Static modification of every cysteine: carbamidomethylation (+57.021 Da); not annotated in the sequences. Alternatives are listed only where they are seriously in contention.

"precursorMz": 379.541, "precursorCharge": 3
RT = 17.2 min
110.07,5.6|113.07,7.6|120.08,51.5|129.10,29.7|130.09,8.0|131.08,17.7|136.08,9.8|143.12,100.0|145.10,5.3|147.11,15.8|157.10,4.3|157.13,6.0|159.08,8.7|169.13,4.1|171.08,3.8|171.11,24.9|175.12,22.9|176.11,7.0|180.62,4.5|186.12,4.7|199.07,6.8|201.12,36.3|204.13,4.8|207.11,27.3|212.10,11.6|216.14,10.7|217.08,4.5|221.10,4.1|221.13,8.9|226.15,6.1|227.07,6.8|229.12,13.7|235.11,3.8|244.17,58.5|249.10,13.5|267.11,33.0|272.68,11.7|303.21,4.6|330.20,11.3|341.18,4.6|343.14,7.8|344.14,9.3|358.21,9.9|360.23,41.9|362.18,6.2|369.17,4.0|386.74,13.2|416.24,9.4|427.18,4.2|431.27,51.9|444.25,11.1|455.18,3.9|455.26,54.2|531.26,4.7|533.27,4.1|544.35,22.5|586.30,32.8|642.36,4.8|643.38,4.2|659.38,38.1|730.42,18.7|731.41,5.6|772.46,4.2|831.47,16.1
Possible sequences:
1) ASFTADRLQK - secure, 99%
PTMs: none
Formula: C49H81N15O16
Calculated mass: 1135.5986 Da
Bonds covered: 6 of 9
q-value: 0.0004
Observed mass: 1135.601 Da
Matched peaks: 147.11 is y1 | 544.35 is y4 | 272.68 is y4(2+) | 659.38 is y5 | 330.20 is y5(2+) | 730.42 is y6 | 831.47 is y7 | 416.24 is y7(2+) | 159.08 is b2 | 129.10 is y1-H2O | 130.09 is y1-NH3 | 642.36 is y5-NH3 | 131.08 is a2 | 120.08 is immonium F

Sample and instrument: Recorded for this sample: organism: human gut metagenome; material: feces (ex vivo cultured gut microbiota). For digestion, trypsin was used. Instrument: Orbitrap Exploris 480 (fragmentation by HCD).